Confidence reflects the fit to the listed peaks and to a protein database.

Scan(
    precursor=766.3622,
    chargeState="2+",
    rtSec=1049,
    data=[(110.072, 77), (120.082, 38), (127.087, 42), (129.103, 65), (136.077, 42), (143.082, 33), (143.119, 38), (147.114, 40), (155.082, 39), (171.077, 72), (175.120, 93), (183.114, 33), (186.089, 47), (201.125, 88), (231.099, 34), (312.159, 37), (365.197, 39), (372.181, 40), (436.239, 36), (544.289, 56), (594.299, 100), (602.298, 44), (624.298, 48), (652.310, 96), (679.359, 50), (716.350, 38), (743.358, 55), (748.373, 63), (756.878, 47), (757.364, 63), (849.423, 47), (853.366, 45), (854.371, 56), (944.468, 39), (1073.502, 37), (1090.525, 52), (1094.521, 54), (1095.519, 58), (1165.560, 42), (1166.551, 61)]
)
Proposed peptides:
- EVTEEDLNNH[Carbamidomethyl]FK (70%)
Assignments: 110.072 = imm H | 120.082 = imm F | 129.103 = y1-H2O+ | 147.114 = y1+ | 201.125 = a2+ | 312.159 = b3-H2O+ | 602.298 = y4+ | 652.310 = y10++ | 716.350 = y5+ | 757.364 = precursor-H2O++ | 944.468 = y7+ | 1073.502 = y8+

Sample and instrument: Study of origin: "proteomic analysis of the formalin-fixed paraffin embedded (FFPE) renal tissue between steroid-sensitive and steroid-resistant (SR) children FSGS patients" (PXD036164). The sample was sourced from Homo sapiens. Pediatric focal segmental glomerulosclerosis patients were compared by steroid response to find proteins and pathways linked to steroid resistance. Formalin-fixed paraffin-embedded renal biopsies from steroid-sensitive and steroid-resistant patients were profiled by label-free LC-MS/MS proteomics. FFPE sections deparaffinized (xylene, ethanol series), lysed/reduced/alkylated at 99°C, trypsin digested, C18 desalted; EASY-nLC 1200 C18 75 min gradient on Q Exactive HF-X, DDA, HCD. The protease used was trypsin. Acquired with HCD fragmentation.